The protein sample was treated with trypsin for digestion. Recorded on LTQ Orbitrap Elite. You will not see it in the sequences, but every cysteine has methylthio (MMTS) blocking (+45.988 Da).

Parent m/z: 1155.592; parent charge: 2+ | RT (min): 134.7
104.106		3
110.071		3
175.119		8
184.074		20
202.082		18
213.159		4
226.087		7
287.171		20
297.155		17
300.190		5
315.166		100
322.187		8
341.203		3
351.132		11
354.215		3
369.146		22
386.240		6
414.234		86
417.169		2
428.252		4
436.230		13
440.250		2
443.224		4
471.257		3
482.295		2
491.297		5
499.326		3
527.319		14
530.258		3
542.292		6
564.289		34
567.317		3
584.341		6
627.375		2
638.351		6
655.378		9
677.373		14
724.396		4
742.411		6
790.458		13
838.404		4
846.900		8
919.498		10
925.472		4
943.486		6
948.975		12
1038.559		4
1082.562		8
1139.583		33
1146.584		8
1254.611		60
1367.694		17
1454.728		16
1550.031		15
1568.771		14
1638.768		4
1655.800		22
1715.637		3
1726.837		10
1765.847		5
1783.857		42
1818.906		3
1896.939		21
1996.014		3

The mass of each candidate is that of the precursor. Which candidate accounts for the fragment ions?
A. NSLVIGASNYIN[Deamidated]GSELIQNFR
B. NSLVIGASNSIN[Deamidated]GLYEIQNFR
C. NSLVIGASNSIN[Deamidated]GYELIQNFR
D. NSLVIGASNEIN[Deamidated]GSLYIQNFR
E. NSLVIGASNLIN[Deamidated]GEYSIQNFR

NSLVIGASNSIN[Deamidated]GYELIQNFR, choice C. Matched b and y ion counts: 22 for A, 25 for B, 27 for C, 20 for D and 20 for E.

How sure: very high
Annotation:
y1: 175.119
y2: 322.187
y3: 436.230
y4: 564.289
y5: 677.373
y6: 790.458
y7: 919.498
y8: 1082.562
y9: 1139.583
y10: 1254.611
y11: 1367.694
y12: 1454.728
y13: 1568.771
y14: 1655.800
y15: 1726.837
y16: 1783.857
y17: 1896.939
y17 2+: 948.975
y18: 1996.014
b2: 202.082
b3: 315.166
b4: 414.234
b5: 527.319
b6: 584.341
b7: 655.378
b8: 742.411
b10: 943.486
y14-NH3: 1638.768
y16-H2O: 1765.847
b2-H2O: 184.074
b3-H2O: 297.155
b6-NH3: 567.317
b7-NH3: 638.351
b8-H2O: 724.396
b10-H2O: 925.472
b11-H2O: 1038.559
a3: 287.171
a4: 386.240
a5: 499.326
precursor-H2O 2+: 1146.584
internal LV: 213.159
internal SLV: 300.190